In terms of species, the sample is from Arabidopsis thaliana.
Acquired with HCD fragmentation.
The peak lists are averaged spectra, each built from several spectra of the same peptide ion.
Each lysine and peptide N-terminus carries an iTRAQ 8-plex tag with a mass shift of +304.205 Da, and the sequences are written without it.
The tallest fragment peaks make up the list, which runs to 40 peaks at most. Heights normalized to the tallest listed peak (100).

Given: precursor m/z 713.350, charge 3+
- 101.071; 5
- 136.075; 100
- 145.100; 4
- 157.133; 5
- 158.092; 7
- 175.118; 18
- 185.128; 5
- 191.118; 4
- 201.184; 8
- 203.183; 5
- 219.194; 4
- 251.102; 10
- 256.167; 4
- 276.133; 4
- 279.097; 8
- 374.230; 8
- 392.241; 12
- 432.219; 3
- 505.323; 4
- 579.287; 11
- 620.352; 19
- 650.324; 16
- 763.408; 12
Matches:
#1 SIDAGDYDYAIAFQER [99%]
Matched intensity: 88% | Bonds covered: 8 of 15 | Protein: Geranylgeranyl diphosphate reductase, chloroplastic (CHLP, Q9CA67) | Location: 221-236 | Residues whose order the peaks leave open: A4-A10, Q14-E15
Fragment assignments: 101.071 = immonium Q | 136.075 = immonium Y | 157.133 = internal AI-CO | 158.092 = y1-NH3 | 175.118 = y1 | 185.128 = internal AI | 251.102 = internal DY-CO | 256.167 = internal AIA | 276.133 = internal FQ | 279.097 = internal DY | 392.241 = b1 | 432.219 = y3 | 505.323 = b2 | 579.287 = y4 | 620.352 = b3 | 650.324 = y5 | 763.408 = y6